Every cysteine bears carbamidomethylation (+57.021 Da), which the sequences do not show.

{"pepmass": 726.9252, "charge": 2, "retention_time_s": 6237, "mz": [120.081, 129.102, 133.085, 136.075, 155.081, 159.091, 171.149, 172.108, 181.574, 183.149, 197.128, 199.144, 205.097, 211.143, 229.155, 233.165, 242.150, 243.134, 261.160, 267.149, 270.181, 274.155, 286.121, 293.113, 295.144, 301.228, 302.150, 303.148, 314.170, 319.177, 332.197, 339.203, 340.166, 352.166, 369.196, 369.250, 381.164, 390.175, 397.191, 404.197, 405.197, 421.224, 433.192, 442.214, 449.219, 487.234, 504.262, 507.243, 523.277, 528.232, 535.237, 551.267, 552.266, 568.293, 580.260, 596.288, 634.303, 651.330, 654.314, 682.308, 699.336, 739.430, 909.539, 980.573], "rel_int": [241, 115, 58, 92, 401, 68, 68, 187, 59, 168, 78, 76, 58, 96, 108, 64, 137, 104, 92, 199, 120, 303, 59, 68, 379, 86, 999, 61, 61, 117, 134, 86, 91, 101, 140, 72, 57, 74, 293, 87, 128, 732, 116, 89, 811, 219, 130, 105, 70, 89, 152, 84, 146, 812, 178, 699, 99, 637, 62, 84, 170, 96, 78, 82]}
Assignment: VVAVLQEVAAAAAQL (fairly confident, 90%)
Elemental formula: C65H113N17O20; Error: +0.7 ppm; Backbone bonds with an ion: 6 of 14; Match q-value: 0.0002; Species: Homo sapiens; Observed mass: 1451.836 Da; Order taken from the database: L5-E7, V8-A9, A11-L15
Peaks accounted for: 171.15: a2+; 199.14: b2+; 242.15: y2-H2O+; 243.13: y2-NH3+; 270.18: b3+; 314.17: y3-NH3+; 369.25: b4+; 739.43: b7+; 909.54: b9+; 980.57: b10+

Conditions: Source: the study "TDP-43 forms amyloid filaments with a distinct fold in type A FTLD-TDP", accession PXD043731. Taxon: Homo sapiens. Protease used: chymotrypsin. The instrument in this experiment was Orbitrap Eclipse; ions were fragmented by HCD.